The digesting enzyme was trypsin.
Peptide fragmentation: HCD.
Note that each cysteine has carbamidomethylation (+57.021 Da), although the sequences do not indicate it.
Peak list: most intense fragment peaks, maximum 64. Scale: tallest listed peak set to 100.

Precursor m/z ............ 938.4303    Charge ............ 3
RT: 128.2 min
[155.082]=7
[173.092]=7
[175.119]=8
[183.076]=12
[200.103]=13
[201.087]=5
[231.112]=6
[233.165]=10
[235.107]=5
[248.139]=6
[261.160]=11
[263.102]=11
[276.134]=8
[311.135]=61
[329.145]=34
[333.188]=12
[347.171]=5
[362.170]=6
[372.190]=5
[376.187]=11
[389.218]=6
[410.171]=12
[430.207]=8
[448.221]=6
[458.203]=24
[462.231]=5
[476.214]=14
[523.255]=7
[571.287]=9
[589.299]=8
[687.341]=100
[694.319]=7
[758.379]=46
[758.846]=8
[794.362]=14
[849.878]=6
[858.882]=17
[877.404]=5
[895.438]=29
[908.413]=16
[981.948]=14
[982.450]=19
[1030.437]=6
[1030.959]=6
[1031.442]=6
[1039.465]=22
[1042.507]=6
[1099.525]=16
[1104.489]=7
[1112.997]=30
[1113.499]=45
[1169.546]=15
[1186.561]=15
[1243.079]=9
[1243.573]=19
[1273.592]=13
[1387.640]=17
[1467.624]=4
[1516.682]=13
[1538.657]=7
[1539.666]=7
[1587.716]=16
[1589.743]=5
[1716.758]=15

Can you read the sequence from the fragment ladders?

Precursor at m/z 938.4303 and 3+, hence neutral mass 2812.269 Da.

y ladder as read from the C-terminus, with water plus a proton (19.018) as the base:
y1 175.119: +156.101 = R
y3 333.188: +158.069 = maybe A + S, or G + T; order not shown
y4 462.231: +129.043 = E
y6 687.341: +225.110 = maybe P + Q; order not shown
y7 758.379: +71.038 = A
y8 895.438: +137.059 = H
y9 1042.507: +147.069 = F
y10 1099.525: +57.018 = G
y11 1186.561: +87.036 = S
y12 1273.592: +87.031 = S
y13 1387.640: +114.048 = N
y14 1516.682: +129.042 = E
y15 1587.716: +71.034 = A
y16 1716.758: +129.042 = E
Mass difference, last y ion to MH+: 1096.52 = a gap, left open

b ions, from the N-terminus, starting at a proton (1.007):
b2 201.087: +200.080 = maybe A + E; order not shown
b3 329.145: +128.058 = Q
b4 476.214: +147.069 = F
b5 589.299: +113.085 = L/I

Across the two ladders, b 589.299 to the complement of y 1716.758: 508.23 = a gap, left open

Sequence with mass gaps: [gap 200.080]QFL[gap 508.23]EAENSSGFHA[gap 225.110]E[gap 158.069]R. Any L could be I.

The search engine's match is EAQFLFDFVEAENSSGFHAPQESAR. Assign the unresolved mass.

200.080 Da is EA, whose residues add up to 200.080.
508.23 Da is FDFV, whose residues add up to 508.232.
225.110 Da is PQ, whose residues add up to 225.111.
158.069 Da is SA, whose residues add up to 158.069.
Peptide mass: 2812.273 Da (calculated).

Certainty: firm, 99%
Fragment annotation:
- 687.341: y6
- 311.135: b3-18
- 758.379: y7
- 1113.499: y20(2+) M+1
- 329.145: b3
- 1112.997: y20(2+)
- 895.438: y8
- 458.203: b4-18
- 1039.465: y19(2+)
- 1243.573: y22(2+) M+1
- 982.450: y18(2+) M+1
- 1387.640: y13
- 858.882: y16(2+)
- 908.413: y17(2+)
- 1587.716: y15
- 1099.525: y10
- 1716.758: y16
- 1186.561: y11
- 1169.546: y21(2+)
- 981.948: y18(2+)
- 794.362: y15(2+)
- 476.214: b4
- 200.103: internal AQ
- 1516.682: y14
- 1273.592: y12
- 183.076: b2-18
- 333.188: y3
- 410.171: internal FDF
- 261.160: internal FL
- 376.187: internal LFD
- 263.102: internal FD
- 233.165: internal FL-28
- 1243.079: y22(2+)
- 571.287: b5-18
- 276.134: internal QF
- 175.119: y1
- 589.299: b5
- 758.846: y14(2+)
- 523.255: internal FLFD
- 1104.489: y20-17(2+)
- 694.319: y13(2+)
- 173.092: a2
- 448.221: y8(2+)
- 389.218: internal QFL
- 849.878: y16-18(2+)
- 1030.959: y19-17(2+)
- 248.139: internal QF-28
- 1042.507: y9
- 362.170: internal DFV
- 347.171: internal AQF
- 235.107: internal FD-28
- 462.231: y4
- 201.087: b2